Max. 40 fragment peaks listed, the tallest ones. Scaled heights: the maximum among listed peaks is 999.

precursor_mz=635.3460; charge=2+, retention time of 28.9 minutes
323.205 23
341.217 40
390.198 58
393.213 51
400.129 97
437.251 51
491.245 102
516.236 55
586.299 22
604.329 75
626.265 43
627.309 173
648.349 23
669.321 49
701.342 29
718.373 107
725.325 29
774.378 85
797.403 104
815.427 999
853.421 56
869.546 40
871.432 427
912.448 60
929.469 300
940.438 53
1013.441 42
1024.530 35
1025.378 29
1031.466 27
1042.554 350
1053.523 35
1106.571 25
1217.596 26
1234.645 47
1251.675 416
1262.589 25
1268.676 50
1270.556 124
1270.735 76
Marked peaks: 390.198 y3; 491.245 y4; 604.329 y5; 718.373 y6; 815.427 y7; 929.469 y8; 1042.554 y9; 341.217 b3; 701.342 y6-NH3; 912.448 y8-NH3; 323.205 b3-H2O; 437.251 b4-H2O; 648.349 b6-H2O; 669.321 int(PNLTNE)
ID: QVLNPNLTNEK
ID confidence: 0.99
Close rivals: nothing close
Modifications: none; Error: +3.9 ppm; Share of listed intensity explained: 51%; Bond coverage: 7 of 10

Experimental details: The analysed material came from Chryseobacterium nematophagum. Digestion enzyme: trypsin. Run on timsTOF HT.